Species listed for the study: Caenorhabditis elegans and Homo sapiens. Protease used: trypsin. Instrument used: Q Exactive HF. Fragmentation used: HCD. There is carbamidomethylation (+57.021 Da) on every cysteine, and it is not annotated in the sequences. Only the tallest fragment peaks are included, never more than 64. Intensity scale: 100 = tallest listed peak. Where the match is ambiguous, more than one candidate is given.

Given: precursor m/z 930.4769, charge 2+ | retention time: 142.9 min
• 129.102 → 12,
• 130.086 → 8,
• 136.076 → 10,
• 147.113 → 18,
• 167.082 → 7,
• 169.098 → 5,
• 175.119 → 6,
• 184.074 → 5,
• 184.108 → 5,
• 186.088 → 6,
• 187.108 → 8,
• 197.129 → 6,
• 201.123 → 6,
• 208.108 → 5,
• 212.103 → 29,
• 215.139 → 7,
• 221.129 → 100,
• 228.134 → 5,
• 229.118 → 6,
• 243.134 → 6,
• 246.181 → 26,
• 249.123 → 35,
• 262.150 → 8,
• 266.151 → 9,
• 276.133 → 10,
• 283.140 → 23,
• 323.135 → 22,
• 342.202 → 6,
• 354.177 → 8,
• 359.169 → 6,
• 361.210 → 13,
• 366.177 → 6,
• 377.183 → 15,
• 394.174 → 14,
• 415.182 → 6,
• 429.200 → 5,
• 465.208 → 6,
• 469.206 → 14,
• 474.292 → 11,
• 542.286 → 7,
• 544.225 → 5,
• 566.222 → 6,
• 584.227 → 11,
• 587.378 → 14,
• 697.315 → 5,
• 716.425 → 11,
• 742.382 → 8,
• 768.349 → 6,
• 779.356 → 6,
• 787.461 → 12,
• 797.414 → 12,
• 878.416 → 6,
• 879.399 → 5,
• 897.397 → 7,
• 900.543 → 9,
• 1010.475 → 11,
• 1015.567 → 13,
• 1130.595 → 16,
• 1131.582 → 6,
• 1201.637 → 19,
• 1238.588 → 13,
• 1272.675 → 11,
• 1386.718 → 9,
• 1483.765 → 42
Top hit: TFQPNAADDLAELLDVK
Confidence in the match: near certain, 99%
PTMs: none | Elemental formula: C82H130N20O29 | Calculated monoisotopic mass: 1858.9313 Da | Error: +4.3 ppm | Bonds covered: 15 of 16 | Order not shown by the fragments: T1-F2
Annotation: y(1) at 147.113, y(2) at 246.181, y(3) at 361.210, y(4) at 474.292, y(5) at 587.378, y(6) at 716.425, y(7) at 787.461, y(8) at 900.543, y(9) at 1015.567, y(10) at 1130.595, y(11) at 1201.637, y(12) at 1272.675, y(13) at 1386.718, y(14) at 1483.765, y(14)^2 at 742.382, b(2) at 249.123, b(3) at 377.183, y(1)-H2O at 129.102, y(1)-NH3 at 130.086, y(15)-H2O^2 at 797.414, b(3)-H2O at 359.169, a(2) at 221.129, internal-PN-CO at 184.108, internal-NA at 186.088, internal-DL-CO at 201.123, internal-PN at 212.103, internal-EL-CO at 215.139, internal-DL at 229.118, internal-EL at 243.134, internal-FQ at 276.133, internal-PNA at 283.140, internal-LLD at 342.202, internal-PNAA at 354.177, internal-ADDL at 415.182, internal-DLAE at 429.200, internal-PNAAD at 469.206